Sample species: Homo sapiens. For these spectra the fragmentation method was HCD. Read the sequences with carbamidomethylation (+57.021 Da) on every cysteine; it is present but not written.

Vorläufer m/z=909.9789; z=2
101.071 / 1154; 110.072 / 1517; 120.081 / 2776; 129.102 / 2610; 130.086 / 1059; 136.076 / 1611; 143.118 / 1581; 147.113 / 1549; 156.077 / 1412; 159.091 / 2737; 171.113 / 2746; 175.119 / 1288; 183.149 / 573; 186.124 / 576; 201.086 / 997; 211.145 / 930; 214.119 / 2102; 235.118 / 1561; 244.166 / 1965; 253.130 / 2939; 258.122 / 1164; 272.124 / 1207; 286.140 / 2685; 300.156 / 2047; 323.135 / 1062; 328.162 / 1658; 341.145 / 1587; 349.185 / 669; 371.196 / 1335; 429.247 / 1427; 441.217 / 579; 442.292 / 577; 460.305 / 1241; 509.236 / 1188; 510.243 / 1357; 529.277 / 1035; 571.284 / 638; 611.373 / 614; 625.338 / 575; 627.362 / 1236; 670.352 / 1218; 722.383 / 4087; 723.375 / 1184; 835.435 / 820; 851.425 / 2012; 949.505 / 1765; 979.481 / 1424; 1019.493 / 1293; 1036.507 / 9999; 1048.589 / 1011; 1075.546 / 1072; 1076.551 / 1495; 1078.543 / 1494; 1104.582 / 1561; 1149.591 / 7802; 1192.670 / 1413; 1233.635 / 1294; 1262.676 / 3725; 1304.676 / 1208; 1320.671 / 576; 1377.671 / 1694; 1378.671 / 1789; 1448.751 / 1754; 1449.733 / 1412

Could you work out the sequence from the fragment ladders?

Precursor at m/z 909.9789 and 2+, hence neutral mass 1817.943 Da.

Beginning at water plus a proton (19.018), read the y ions from the C-terminus:
y1 175.119: +156.101 = R
y3 349.185: +174.066 = possibly S + S
y5 625.338: +276.153 = a mass that would fit L/I + Y
y6 722.383: +97.045 = P
y7 851.425: +129.042 = E
y8 979.481: +128.056 = Q
y9 1036.507: +57.026 = G
y10 1149.591: +113.084 = L/I
y11 1262.676: +113.085 = L/I
y12 1448.751: +186.075 = W
Remaining mass between the last y ion and MH+: 370.20 = a stretch that the mass alone does not identify

We read the b series from the N-terminus, starting from a proton (1.007):
b2 171.113: +170.106 = a mass that would fit A + V, or G + L/I
b3 300.156: +129.043 = E
b4 371.196: +71.040 = A
b6 670.352: +299.156 = a mass that would fit L/I + W

Putting the steps together: <gap 170.106>EAWLLGQEP<gap 276.153><gap 174.066>R. This is not a full sequence. Any L could be I.

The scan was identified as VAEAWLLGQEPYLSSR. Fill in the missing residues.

Gap 170.106 -> VA (170.106)
Gap 276.153 -> YL (276.147)
Gap 174.066 -> SS (174.064)
The whole peptide comes to 1817.931 Da, against 1817.943 measured.

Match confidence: strong
Annotated peaks:
101.071 imm. Q
136.076 imm. Y
143.118 a2
159.091 imm. W
171.113 b2
175.119 y1
201.086 internal AE
258.122 internal AW
272.124 internal AEA
300.156 b3
349.185 y3
371.196 b4
510.243 y9-NH3++
625.338 y5
670.352 b6
722.383 y6
851.425 y7
979.481 y8
1036.507 y9
1149.591 y10
1262.676 y11
1448.751 y12